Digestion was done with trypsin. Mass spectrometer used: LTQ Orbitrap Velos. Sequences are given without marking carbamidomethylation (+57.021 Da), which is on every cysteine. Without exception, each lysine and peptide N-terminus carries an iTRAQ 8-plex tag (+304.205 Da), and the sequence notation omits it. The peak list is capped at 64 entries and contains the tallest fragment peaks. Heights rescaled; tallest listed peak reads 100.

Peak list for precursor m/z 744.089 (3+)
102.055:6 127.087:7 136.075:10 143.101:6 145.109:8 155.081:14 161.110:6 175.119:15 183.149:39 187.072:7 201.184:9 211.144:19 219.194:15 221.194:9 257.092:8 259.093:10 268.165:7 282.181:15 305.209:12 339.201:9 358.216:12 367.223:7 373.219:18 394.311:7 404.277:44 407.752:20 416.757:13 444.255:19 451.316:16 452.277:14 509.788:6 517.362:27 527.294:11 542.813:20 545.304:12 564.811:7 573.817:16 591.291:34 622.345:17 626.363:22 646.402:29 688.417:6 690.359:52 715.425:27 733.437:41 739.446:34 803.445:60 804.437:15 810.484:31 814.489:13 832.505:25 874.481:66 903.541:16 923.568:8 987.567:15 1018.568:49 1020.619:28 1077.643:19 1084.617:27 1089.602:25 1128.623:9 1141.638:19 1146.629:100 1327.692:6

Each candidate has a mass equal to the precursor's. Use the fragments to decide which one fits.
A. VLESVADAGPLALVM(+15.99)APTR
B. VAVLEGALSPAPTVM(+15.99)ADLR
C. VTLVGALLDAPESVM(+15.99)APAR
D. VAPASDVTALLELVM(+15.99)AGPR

A, which is VLESVADAGPLALVM(+15.99)APTR. Count the b and y ions that match: 21 for A, 2 for B, 2 for C and 2 for D.

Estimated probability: 99%
Ion assignments:
y1+ +R	175.119
y3+ +PT	373.219
y4+ +A	444.255
y5+ +M(+15.99)	591.291
y6+ +V	690.359
y7+ +L	803.445
y8+ +A	874.481
y9+ +L	987.567
y10+ +P	1084.617
y10++	542.813
y11+ +G	1141.638
y13+ +DA	1327.692
b1+ +V	404.277
b2+ +L	517.362
b3+ +E	646.402
b4+ +S	733.437
b5+ +V	832.505
b6+ +A	903.541
b7+ +D	1018.568
b8+ +A	1089.602
b9+ +G	1146.629
y5-CH4SO+	527.294
y6-CH4SO+	626.363
y7-CH4SO+	739.446
y8-CH4SO+	810.484
y9-CH4SO+	923.568
y10-CH4SO+	1020.619
y11-CH4SO+	1077.643
b4-H2O+	715.425
b5-H2O+	814.489
b9-H2O+	1128.623
int(GP-CO)	127.087
int(GP)	155.081
int(PL-CO)	183.149
int(AD)	187.072
int(PL)	211.144
int(GPL)	268.165
int(PLA)	282.181
int(AGPL)	339.201
immonium E	102.055